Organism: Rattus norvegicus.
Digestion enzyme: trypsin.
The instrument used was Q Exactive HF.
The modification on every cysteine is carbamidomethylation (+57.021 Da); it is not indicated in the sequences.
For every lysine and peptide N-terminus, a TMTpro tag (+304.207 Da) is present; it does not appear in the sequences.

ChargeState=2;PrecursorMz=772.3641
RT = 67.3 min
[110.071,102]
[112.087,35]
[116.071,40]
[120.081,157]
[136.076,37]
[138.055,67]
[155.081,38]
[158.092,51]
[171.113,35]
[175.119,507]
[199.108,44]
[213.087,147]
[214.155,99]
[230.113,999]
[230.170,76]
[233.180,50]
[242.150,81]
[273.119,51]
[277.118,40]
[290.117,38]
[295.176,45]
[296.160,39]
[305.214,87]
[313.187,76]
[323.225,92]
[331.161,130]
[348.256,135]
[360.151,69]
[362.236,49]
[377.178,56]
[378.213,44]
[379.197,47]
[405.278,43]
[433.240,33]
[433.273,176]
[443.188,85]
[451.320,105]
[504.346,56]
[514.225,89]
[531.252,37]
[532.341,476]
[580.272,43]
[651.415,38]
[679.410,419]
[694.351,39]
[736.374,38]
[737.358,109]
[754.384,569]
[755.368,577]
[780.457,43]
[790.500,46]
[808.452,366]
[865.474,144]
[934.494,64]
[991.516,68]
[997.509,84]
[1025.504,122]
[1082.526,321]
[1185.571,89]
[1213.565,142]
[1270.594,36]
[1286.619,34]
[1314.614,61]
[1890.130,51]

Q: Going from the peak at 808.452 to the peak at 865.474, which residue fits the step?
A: gap=57.022; residue=glycine (G); residue mass=57.021

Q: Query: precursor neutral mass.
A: It is 1542.714 Da, since (m/z − 1.00728) × 2 gives that value.

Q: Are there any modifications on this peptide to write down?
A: No, none to report.

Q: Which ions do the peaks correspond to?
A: y2 230.11, b3 532.34, b4 679.41, b5 808.45, b8 1082.53, b2 433.27, imm(F) 120.08, y2-NH3 213.09, b6 865.47, b9 1213.57, y3 331.16, b7 1025.50, a9 1185.57, tag ion 305.21, a7 997.51, b10 1314.61, a3 504.35, b1 362.24, internal-TP 199.11, a2 405.28, a5 780.46, internal-FE 277.12, a4 651.42, internal-GMT 290.12, internal-AV 171.11, a10 1286.62

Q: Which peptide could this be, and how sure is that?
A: GAVFEGCGMTPN (high, 99%)

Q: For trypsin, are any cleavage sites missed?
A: It has none.

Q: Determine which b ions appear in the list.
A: b1, b2, b3, b4, b5, b6, b7, b8, b9 and b10.